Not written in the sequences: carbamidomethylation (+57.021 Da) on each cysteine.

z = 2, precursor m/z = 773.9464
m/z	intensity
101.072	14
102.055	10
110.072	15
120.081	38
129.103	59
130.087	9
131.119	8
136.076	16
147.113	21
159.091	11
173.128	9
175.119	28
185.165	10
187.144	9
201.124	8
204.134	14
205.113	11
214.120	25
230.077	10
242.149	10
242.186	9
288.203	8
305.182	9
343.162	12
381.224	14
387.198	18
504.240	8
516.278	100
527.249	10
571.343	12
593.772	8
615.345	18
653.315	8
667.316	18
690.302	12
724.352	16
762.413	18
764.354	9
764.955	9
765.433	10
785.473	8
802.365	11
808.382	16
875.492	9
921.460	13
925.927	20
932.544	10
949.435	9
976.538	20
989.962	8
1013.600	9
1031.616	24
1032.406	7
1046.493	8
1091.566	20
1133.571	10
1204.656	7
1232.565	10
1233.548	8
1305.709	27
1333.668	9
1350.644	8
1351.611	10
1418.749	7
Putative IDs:
1. KLTLDTIFVPNTGK (confidence 99%)
Calculated mass: 1545.8766 Da
Precursor mass error: +1.0 ppm
Bonds covered: 11 of 13
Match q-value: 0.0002
Protein: Non-selective voltage-gated ion channel VDAC3 (VDAC3, Q9Y277)
Residues: 96-109
Measured neutral mass: 1545.878 Da
Cleavage: one end was not made by the enzyme
Assigned peaks:
y1: 147.11
y2: 204.13
y3: 305.18
y5: 516.28
y6: 615.35
y7: 762.41
y8: 875.49
y9: 976.54
y10: 1091.57
y11: 1204.66
y12: 1305.71
b2: 242.19
b5: 571.34
b7: 785.47
b8: 932.54
b9: 1031.62
y1-H2O: 129.10
y1-NH3: 130.09
b9-H2O: 1013.60
parent-NH3++: 765.43
imm F: 120.08

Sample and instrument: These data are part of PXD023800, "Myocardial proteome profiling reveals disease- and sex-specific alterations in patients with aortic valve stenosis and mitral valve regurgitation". The sample was obtained from Homo sapiens. Recorded for this sample: run type: pooled QC; method: Q Exactive HF-X, label-free data-dependent acquisition, unfractionated. The digesting enzyme was trypsin. Fragmentation by HCD.